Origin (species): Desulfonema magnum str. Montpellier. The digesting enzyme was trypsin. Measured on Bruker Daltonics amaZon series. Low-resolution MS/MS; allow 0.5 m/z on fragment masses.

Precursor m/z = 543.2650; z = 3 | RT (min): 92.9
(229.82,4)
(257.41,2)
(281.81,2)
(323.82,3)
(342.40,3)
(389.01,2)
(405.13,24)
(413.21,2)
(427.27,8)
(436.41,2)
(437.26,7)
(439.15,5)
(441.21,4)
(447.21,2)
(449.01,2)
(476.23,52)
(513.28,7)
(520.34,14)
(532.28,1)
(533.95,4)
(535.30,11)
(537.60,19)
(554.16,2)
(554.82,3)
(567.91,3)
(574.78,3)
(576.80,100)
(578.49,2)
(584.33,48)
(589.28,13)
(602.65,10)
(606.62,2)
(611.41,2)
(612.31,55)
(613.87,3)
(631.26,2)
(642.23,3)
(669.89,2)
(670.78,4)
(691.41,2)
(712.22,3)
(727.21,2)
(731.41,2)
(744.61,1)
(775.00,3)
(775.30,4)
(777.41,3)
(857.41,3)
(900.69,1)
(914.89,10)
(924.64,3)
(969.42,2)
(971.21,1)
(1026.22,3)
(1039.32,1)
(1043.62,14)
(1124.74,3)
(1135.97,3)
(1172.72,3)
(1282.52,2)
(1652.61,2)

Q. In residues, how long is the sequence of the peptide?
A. The peptide is 13 residues long.

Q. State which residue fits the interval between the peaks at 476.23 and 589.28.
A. Between the peaks lies a gap of 113.05, matching leucine or isoleucine (L/I), for which the residue mass is 113.08.

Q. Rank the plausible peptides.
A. RYEQYLDALADDR
Estimated confidence: 99%

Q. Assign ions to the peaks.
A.
- 405.13: y3
- 476.23: y4
- 589.28: y5
- 775.30: y7
- 427.27: b6++
- 520.34: b8++
- 576.80: b9++
- 612.31: b10++
- 642.23: y6-H2O
- 567.91: b9-H2O++
- 537.60: precursor-H2O+++